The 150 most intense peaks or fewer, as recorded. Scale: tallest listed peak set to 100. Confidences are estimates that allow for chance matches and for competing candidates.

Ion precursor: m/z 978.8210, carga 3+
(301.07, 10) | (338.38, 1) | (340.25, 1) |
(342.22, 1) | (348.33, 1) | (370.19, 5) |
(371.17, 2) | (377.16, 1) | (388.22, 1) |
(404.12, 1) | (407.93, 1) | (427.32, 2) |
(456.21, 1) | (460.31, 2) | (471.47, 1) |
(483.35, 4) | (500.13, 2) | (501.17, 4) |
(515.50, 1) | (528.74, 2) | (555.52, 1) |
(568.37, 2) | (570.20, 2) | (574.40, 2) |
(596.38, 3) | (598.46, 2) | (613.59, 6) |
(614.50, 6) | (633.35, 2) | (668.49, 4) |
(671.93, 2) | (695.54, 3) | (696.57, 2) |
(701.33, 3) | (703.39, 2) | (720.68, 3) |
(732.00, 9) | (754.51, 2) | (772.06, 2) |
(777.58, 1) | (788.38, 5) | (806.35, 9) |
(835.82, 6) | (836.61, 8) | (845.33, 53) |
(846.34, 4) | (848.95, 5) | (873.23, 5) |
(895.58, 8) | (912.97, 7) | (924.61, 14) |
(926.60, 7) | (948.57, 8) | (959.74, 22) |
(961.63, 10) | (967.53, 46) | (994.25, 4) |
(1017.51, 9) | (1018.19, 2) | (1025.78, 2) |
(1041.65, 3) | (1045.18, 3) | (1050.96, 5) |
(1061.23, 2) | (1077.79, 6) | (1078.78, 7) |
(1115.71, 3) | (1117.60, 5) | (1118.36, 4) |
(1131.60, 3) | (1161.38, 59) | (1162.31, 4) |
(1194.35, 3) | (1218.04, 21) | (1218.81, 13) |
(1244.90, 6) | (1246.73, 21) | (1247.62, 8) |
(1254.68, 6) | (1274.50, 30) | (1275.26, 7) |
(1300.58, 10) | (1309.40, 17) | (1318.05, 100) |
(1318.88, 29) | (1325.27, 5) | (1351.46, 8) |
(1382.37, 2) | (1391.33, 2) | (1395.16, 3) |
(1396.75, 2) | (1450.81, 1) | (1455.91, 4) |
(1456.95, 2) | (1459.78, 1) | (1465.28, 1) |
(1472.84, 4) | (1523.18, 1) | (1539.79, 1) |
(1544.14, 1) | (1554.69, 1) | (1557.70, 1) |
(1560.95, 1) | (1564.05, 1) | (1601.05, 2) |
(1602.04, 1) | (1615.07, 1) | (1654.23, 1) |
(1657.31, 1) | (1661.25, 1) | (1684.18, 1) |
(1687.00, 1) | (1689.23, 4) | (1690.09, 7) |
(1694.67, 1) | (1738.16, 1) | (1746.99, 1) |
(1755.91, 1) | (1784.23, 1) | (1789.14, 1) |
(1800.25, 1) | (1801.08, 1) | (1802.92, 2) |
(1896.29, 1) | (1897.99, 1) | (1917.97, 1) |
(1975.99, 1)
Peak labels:
m/z 460.31: y4
m/z 574.40: y5
m/z 948.57: y8
m/z 1077.79: y9
m/z 732.00: y12²⁺
m/z 845.33: y14²⁺
m/z 959.74: y16²⁺
m/z 1117.60: y19²⁺
m/z 1161.38: y20²⁺
m/z 1218.04: y21²⁺
m/z 1274.50: y22²⁺
m/z 1318.05: y23²⁺
m/z 301.07: b2
m/z 501.17: b4
m/z 614.50: b5
m/z 701.33: b6
m/z 1017.51: b9
m/z 1131.60: b10
m/z 1246.73: b11
m/z 1472.84: b13
m/z 994.25: b17²⁺
m/z 1351.46: b23²⁺
m/z 806.35: y21-H2O³⁺
m/z 370.19: b3-H2O
m/z 483.35: b4-H2O
m/z 1041.65: b18-H2O²⁺
m/z 895.58: b23-NH3³⁺ or b23-H2O³⁺
m/z 1247.62: b11 iso1
Candidates:
1. YHSIISNSDNDPEKEKEIFNNLLSK (prob. 0.99)
Mods: none
Calculated mass: 2933.4407 Da
Mass error: +0.2 ppm
Share of listed intensity explained: 54%
Bonds covered: 14 of 24
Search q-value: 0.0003
Protein: Catabolite control protein A (ccpA, P67655)
Protein positions: 91-115
Taxon: Staphylococcus aureus
Observed mass: 2933.441 Da
Order not fixed by the main ion series: Y1-H2, N7-D9, P12-E13, K14-K16, I18-N20, S24-K25

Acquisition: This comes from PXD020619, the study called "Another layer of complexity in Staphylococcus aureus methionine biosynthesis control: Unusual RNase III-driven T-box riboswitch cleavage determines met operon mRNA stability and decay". Sample from Staphylococcus aureus subsp. aureus str. Newman. Sample conditions: strain: Newman; material: cells; medium: chemically defined medium without methionine; treatment: methionine addition after methionine deprivation; dose: 10 mM methionine. Digest: trypsin. Fragment tolerance: 0.5 m/z.